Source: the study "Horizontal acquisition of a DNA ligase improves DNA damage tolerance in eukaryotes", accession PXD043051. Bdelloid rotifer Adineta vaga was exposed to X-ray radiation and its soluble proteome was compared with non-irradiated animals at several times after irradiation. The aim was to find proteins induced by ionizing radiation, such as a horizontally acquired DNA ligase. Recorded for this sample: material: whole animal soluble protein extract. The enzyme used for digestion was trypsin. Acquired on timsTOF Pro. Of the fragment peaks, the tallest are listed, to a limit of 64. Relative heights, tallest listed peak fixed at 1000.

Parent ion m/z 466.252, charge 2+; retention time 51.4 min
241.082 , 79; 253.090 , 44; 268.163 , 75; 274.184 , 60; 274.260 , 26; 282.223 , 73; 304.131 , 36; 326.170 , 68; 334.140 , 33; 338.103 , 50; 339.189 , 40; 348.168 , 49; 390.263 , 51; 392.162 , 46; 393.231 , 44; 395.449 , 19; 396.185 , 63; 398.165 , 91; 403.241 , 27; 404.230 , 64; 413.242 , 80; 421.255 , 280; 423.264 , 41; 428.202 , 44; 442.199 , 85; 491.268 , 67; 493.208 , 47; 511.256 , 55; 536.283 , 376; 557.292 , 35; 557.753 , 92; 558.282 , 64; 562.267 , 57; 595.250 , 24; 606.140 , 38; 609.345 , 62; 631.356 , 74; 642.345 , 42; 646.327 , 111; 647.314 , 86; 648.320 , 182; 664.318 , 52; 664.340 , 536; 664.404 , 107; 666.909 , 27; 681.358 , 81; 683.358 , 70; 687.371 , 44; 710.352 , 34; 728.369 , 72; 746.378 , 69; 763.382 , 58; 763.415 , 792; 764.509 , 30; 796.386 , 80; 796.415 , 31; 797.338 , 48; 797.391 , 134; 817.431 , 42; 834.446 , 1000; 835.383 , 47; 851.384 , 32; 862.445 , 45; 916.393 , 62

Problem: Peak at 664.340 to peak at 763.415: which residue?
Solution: The peaks are 99.075 apart, matching valine (V) with residue mass 99.068.

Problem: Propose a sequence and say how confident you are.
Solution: PAVQDFVR
ID confidence: near certain, 99%

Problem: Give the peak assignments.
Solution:
| m/z | ion |
|---|---|
| 274.184 | y2 +VR |
| 421.255 | y3 +F |
| 536.283 | y4 +D |
| 664.340 | y5 +Q |
| 763.415 | y6 +V |
| 834.446 | y7 +A |
| 268.163 | b3 +PAV |
| 511.256 | b5 +QD |
| 404.230 | y3-NH3 |
| 646.327 | y5-H2O |
| 647.314 | y5-NH3 |
| 746.378 | y6-NH3 |
| 817.431 | y7-NH3 |